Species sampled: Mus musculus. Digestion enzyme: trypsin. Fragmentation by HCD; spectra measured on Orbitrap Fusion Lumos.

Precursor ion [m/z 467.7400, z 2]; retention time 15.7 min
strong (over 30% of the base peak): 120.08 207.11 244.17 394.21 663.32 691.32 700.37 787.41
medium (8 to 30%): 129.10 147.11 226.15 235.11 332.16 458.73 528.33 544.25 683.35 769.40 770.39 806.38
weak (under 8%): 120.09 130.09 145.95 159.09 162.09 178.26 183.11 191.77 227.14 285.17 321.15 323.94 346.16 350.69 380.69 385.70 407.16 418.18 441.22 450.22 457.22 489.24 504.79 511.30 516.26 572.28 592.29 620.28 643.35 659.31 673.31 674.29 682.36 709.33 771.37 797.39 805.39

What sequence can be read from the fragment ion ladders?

The neutral mass is 933.465 Da for the 2+ precursor at m/z 467.7400.

With water plus a proton (19.018) as the starting point, the y ladder from the C-terminus reads:
y1 147.11: +128.09 = K
y2 244.17: +97.06 = P
y 528.33: +284.16 = a gap consistent with Q + R
y 643.35: +115.02 = D
y 700.37: +57.02 = G
y 787.41: +87.04 = S
Spacing between the final y ion and MH+: 147.06 = F

The b ladder begins at 1.007 (a proton) and is read from the N-terminus:
b2 235.11: +234.10 = a gap consistent with A + Y, or F + S, or H + P
b4 407.16: +172.05 = a gap consistent with D + G
b6 620.28: +213.12 = a gap consistent with G + R, or N + V
b7 691.32: +71.04 = A
From the last b ion to the whole peptide (MH+, less water): 225.14 = a gap consistent with K + P

These singly charged ions give only part of the sequence: FSGD[213.12]APK.

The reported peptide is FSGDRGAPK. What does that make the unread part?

RG accounts for the 213.12 gap (calc. 213.123).
Peptide mass: 933.467 Da (calculated).

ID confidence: firm, 99%
Assignments: 120.08 -> immonium F, 129.10 -> y1-H2O, 130.09 -> y1-NH3, 147.11 -> y1, 207.11 -> a2, 226.15 -> y2-H2O, 227.14 -> y2-NH3, 235.11 -> b2, 244.17 -> y2, 285.17 -> int RGA, 346.16 -> b7^2, 350.69 -> y7^2, 394.21 -> y8^2, 407.16 -> b4, 458.73 -> p-H2O^2, 511.30 -> y5-NH3, 528.33 -> y5, 620.28 -> b6, 643.35 -> y6, 663.32 -> a7, 674.29 -> b7-NH3, 682.36 -> y7-H2O, 683.35 -> y7-NH3, 691.32 -> b7, 700.37 -> y7, 769.40 -> y8-H2O, 787.41 -> y8